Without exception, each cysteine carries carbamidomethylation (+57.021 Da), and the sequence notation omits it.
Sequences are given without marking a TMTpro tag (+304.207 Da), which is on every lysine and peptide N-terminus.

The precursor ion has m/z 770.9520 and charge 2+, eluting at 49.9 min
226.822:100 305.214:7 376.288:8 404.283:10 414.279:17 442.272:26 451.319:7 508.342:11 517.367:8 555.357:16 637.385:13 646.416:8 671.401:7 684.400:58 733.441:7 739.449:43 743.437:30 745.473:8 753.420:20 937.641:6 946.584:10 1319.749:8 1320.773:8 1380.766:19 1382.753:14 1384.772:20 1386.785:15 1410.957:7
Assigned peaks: [(508.342, "y2"), (404.283, "b1"), (376.288, "a1"), (646.416, "b3"), (517.367, "b2"), (671.401, "y3"), (451.319, "y1"), (305.214, "whole tag"), (733.441, "b4")]
First choice: VLESHYGK, 90%
Elemental formula: C58[13C]14H115N13[15N]4O19 | Precursor mass error: -0.8 ppm | Share of listed intensity explained: 14% | Cleavages seen: 7 of 7 | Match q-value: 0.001 | Species: Bdellovibrio bacteriovorus | Observed mass: 1539.889 Da | Order not shown by the fragments: none

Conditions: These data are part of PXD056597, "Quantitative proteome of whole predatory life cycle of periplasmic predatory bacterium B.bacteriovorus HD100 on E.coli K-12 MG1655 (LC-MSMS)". The sample was sourced from Bdellovibrio bacteriovorus HD100. Recorded for this sample: strain: HD100 and K-12 MG1655; material: cell pellet; genotype: wild type; medium: Ca/HEPES buffer. Digest: trypsin. The instrument was Orbitrap Fusion Lumos.